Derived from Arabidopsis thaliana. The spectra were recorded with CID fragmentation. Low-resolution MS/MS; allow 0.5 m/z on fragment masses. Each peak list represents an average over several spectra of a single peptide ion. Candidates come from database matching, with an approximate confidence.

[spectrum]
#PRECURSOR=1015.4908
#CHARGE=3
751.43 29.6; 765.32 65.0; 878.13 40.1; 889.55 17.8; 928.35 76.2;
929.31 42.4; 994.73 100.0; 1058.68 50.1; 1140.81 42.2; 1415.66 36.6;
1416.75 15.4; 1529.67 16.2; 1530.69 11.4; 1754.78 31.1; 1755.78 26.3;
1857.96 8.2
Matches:
1. [iTRAQ8plex]-VTVFHWDTPQDLEDEYGGFLSER, probability 90%
Monoisotopic mass: 3043.4506 Da; Share of listed intensity explained: 80%; Bonds covered: 6 of 22; Species: Arabidopsis thaliana
Fragment assignments:
751.43,b4
765.32,y7
878.13,y15^2
928.35,y8 or y16^2
994.73,b14^2
1058.68,b15^2
1140.81,b16^2
1529.67,y13
1530.69,y13 M+1
1754.78,y15
1755.78,y15 M+1